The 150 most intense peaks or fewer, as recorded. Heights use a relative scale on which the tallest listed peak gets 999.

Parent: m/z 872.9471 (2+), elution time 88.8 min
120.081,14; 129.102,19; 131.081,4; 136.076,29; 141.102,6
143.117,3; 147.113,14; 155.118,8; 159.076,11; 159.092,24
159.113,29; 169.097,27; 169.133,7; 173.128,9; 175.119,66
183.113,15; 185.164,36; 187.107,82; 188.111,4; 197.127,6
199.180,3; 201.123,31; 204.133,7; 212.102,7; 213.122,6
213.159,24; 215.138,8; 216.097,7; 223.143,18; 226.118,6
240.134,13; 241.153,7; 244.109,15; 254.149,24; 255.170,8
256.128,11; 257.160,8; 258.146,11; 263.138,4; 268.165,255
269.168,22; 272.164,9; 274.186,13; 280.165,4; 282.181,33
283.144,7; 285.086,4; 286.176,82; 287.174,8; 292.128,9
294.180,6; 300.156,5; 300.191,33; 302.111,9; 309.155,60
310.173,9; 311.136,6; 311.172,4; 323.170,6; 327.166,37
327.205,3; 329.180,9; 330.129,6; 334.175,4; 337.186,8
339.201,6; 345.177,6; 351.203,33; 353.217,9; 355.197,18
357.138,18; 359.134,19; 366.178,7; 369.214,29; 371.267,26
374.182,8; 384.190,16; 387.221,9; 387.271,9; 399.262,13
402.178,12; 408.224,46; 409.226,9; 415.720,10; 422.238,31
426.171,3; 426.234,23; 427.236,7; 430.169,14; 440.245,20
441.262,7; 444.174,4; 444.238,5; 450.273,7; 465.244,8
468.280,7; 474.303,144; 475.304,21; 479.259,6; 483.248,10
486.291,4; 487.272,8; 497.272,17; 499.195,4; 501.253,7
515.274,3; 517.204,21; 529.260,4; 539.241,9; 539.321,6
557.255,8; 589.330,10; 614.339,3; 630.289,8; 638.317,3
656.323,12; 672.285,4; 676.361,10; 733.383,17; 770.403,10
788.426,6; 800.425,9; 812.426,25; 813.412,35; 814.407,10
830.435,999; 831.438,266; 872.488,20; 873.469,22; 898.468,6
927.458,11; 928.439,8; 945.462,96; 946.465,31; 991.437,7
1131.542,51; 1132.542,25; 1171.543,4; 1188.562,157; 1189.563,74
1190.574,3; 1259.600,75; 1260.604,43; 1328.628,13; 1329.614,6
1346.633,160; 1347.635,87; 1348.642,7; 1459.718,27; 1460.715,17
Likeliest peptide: VSVISAGWDPGSDSIVR 99%
Mods: none
Formula: C76H121N21O26
Theoretical neutral mass: 1743.8792 Da
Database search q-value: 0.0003
Observed mass: 1743.880 Da
Order not shown by the fragments: V1-S2
Matched peaks: y8 830.435, y8 iso1 831.438, b3-H2O 268.165, y13 1346.633, y11 1188.562, y4 474.303, y9 945.462, y13 iso1 1347.635, b2 187.107, b3 286.176, y12 1259.600, y11 iso1 1189.563, y1 175.119, y10 1131.542, y12 iso1 1260.604, internal VI-CO 185.164, y8-NH3 813.412, internal SVI 300.191, internal SVI-H2O 282.181, y9 iso1 946.465, internal IS 201.123, a2 159.113, y14 1459.718, b2-H2O 169.097, a4 371.267, y8-H2O 812.426, y10 iso1 1132.542, internal VI 213.159, imm W 159.092, b3-H2O iso1 269.168, y4 iso1 475.304, internal GWD 359.134, internal DPGS 357.138, y7 733.383, y14 iso1 1460.715, internal GW 244.109, internal IS-H2O 183.113, internal AGWD 430.169, y2 274.186, y13-H2O 1328.628, b4 399.262, internal SAGW 402.178, y9-H2O 927.458, internal SA 159.076, y5 589.330, y8(2+) 415.720, y6 676.361, y3 387.271, internal ISAG 329.180, internal IS-CO 173.128, b8 800.425, internal WD 302.111, internal SVIS 387.221, y2-NH3 257.160, y9-NH3 928.439, internal PGSDSI 557.255, internal SAG 216.097, y13 iso2 1348.642, b5-H2O 468.280, b6-H2O 539.321, y13-NH3 1329.614, y11-NH3 1171.543, internal PGSDS 444.174, internal SA-CO 131.081, b5 486.291, b2 iso1 188.111, y11 iso2 1190.574

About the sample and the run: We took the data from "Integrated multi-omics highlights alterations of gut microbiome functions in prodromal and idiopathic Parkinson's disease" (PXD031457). Fecal proteins reduced (DTT), alkylated (iodoacetamide), SP3 bead clean-up, trypsin digestion, two peptide elution fractions; nanoLC on Acclaim PepMap C18 coupled via TriVersa NanoMate to Q Exactive HF, full MS 350-1550 m/z at 120,000 resolution, label-free. Conditions of this sample: organism: human gut metagenome; material: feces. The proteins had been digested by trypsin. Instrument used: Q Exactive HF.